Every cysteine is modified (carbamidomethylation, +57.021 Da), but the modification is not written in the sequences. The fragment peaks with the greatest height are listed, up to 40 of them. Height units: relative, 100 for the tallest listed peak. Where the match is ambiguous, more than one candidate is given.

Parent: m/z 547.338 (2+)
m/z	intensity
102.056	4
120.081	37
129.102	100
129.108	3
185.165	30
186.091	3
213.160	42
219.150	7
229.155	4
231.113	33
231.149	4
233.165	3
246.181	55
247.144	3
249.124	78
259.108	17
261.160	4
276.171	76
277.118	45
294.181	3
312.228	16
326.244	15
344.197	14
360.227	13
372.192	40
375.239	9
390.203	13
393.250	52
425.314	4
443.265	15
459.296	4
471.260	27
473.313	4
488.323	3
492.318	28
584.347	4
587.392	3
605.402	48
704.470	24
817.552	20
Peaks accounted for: 102.056 (a1), 120.081 (immonium F), 185.165 (internal LV-CO), 213.160 (internal LV), 219.150 (internal VF-CO), 229.155 (y2-NH3), 233.165 (internal FL-CO), 246.181 (y2), 247.144 (internal VF), 249.124 (a2), 259.108 (b2-H2O), 261.160 (internal FL), 276.171 (internal FK), 277.118 (b2), 312.228 (internal VLV), 326.244 (internal LVL), 360.227 (internal FLV), 372.192 (b3-H2O), 375.239 (y3-H2O), 390.203 (b3), 393.250 (y3), 425.314 (internal LVLV), 459.296 (internal VLVF), 471.260 (b4-H2O), 473.313 (internal FLVL), 488.323 (internal LVFK), 492.318 (y4), 584.347 (b5-H2O), 605.402 (y5), 704.470 (y6), 817.552 (y7)
Proposed sequence: EFLVLVFKV [99%]
Formula: C56H88N10O12
Monoisotopic mass: 1092.6583 Da
Explained intensity: 80%
Bonds covered: 6 of 8
From protein: Cornulin (CRNN, Q9UBG3)
Position in protein: 73-81
Species: Homo sapiens
Measured neutral mass: 1092.661 Da

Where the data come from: Material from Homo sapiens was analysed. Sample details: material: stimulated saliva; extract: LysC and trypsin digest; method: nano-LC C18 reversed phase, Q Exactive HF, top12 DDA HCD. Fragmentation technique: HCD.